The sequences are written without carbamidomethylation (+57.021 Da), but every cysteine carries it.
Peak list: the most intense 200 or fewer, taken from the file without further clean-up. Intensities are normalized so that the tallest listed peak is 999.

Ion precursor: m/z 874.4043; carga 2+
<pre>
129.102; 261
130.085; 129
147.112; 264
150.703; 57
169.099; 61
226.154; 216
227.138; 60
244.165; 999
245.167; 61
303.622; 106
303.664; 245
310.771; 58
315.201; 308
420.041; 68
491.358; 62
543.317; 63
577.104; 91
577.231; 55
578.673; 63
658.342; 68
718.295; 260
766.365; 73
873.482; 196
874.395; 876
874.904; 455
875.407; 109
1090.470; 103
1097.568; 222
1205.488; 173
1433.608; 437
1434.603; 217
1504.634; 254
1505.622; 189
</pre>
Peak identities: 147.112 is y1 +K; 244.165 is y2 +P; 315.201 is y3 +A; 543.317 is y5 +LD; 658.342 is y6 +D; 766.365 is y14^2+; 718.295 is b6; 1090.470 is b10; 1205.488 is b11 +D; 1433.608 is b13 +LD; 1504.634 is b14 +A; 129.102 is y1-18; 130.085 is y1-17; 226.154 is y2-18; 227.138 is y2-17; 874.395 is precursor^2+; 169.099 is int. AP; 245.167 is y2 iso1; 874.904 is precursor^2+ iso1; 875.407 is precursor^2+ iso2; 1434.603 is b13 iso1
Candidates:
- SETREN(deam)GVTDDLDAPK: 0.85
Formula: C70H114N20O32
Calculated mass: 1746.7908 Da
Mass error: +1.9 ppm
Explained intensity: 79%
Cleavages seen: 7 of 15
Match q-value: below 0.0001
Order not shown by the fragments: S1-E2, T3-N6, G7-D10, L12-D13

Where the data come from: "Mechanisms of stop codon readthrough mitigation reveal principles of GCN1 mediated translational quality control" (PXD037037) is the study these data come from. The study covers Caenorhabditis elegans and Homo sapiens. Digestion enzyme: trypsin. The fragmentation method was HCD, and the measurements were made on Q Exactive HF.